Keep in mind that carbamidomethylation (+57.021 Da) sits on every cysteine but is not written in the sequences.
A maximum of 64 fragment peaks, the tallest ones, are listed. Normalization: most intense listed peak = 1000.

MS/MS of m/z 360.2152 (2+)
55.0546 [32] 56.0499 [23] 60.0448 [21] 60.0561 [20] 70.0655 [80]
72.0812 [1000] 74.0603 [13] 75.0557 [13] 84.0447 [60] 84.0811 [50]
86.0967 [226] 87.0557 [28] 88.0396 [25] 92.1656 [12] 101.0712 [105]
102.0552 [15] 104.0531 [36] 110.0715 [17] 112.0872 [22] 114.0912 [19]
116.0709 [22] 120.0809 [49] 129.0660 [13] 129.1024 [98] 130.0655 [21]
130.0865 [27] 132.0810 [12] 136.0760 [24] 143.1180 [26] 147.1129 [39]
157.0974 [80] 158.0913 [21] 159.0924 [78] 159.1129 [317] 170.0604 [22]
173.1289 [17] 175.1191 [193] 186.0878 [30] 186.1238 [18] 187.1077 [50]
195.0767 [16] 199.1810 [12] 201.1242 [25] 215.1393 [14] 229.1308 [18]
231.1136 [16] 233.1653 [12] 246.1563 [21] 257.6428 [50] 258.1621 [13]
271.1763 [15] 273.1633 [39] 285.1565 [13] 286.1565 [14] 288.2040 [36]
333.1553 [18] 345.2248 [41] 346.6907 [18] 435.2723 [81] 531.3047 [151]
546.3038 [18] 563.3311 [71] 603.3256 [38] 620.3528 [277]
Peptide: VAGGFLR
Confidence in the match: toss-up
Could also be: VGAGFLR (long shot)
The order of two neighbouring residues is in doubt.
Precursor neutral mass: 718.416 Da
Fragment assignments (best match): 72.0812 (imm(V)), 86.0967 (imm(L/I)), 101.0712 (internal-AG-CO), 112.0872 (imm(R-NH3)), 120.0809 (imm(F)), 129.0660 (internal-AG), 143.1180 (a2), 158.0913 (y1-NH3), 175.1191 (y1), 186.0878 (internal-AGG), 271.1763 (y2-NH3), 285.1565 (b4), 288.2040 (y2), 333.1553 (internal-AGGF), 435.2723 (y3), 603.3256 (y6-NH3), 620.3528 (y6)

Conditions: Derived from Mus musculus. Experimental condition: material: brain tryptic digest; dose: 100 ng peptide injected. The digestion used trypsin. Instrument = Q Exactive; fragmentation = HCD.